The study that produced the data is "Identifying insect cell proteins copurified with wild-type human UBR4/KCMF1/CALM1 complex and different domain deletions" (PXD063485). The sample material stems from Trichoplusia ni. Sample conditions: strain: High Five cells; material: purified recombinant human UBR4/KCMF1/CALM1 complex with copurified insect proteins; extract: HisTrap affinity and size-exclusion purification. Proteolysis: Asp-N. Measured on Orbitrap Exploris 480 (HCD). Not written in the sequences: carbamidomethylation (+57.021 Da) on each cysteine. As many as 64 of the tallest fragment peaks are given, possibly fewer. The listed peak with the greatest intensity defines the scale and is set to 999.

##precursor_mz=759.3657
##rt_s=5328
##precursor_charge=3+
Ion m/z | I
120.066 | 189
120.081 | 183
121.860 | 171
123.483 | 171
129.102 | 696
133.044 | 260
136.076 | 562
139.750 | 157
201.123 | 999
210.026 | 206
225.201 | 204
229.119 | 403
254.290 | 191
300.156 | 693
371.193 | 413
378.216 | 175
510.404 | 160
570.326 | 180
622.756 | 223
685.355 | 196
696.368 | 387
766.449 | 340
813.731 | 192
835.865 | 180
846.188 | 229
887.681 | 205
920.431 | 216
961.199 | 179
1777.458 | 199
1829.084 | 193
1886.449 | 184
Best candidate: DIAAVGCDGSYSNTVPVHITVT
Estimated probability: 0.90
Modifications: only the fixed ones
Monoisotopic mass: 2275.0791 Da
Error: -1.7 ppm
Explained intensity: 45%
Bond coverage: 6 of 21
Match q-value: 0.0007
Protein: Calsyntenin-1 (LOC113495942, A0A7E5VQW4)
Organism: Trichoplusia ni
Neutral mass: 2275.075 Da
Residues whose order the peaks leave open: D1-I2, V5-V15, P16-V17, H18-V21
Marked peaks:
* 201.123 = a2
* 300.156 = b3
* 136.076 = imm Y
* 371.193 = b4
* 229.119 = b2
* 766.449 = y7
* 133.044 = imm C(cam)
* 120.066 = y1
* 570.326 = y5